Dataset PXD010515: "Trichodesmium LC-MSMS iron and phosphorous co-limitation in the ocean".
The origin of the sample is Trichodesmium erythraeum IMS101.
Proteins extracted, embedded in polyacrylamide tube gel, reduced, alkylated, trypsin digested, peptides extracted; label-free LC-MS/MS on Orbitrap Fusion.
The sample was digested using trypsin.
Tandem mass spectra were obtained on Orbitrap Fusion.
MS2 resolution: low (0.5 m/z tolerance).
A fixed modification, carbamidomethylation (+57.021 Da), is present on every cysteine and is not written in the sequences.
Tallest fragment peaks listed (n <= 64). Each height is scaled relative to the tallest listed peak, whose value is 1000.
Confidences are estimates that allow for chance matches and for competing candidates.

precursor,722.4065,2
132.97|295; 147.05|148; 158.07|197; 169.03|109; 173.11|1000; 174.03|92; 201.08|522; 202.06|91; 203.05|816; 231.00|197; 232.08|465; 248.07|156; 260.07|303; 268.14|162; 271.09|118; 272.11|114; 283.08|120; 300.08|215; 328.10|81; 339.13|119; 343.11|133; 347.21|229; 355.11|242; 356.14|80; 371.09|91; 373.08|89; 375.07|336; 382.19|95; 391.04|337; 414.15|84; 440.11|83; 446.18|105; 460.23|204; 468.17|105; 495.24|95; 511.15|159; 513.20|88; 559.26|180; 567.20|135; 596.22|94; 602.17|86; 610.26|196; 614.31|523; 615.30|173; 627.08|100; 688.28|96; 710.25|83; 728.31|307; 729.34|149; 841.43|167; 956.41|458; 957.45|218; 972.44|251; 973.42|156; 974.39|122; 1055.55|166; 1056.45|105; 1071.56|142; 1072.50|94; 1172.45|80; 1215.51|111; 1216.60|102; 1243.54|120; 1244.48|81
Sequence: TVATVGNLEVAEIK, almost certain, 99%
Calculated monoisotopic mass: 1442.7981 Da | Explained intensity: 35% | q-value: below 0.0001 | Protein's organism: Trichodesmium erythraeum | Residues whose order the peaks leave open: T1-V2, G6-L8
Fragment annotation:
173.11  a2
201.08  b2
260.07  y2
972.44  y9
355.11  b4-H2O
460.23  y4
559.26  y5
1055.55  b11
511.15  b6-H2O
973.42  y9 iso1
147.05  y1
1071.56  y10
1243.54  y12
272.11  b3
1056.45  b11 iso1
688.28  y6
1072.50  y10 iso1
373.08  b4
1244.48  y12 iso1
356.14  b4-H2O iso1
1172.45  y11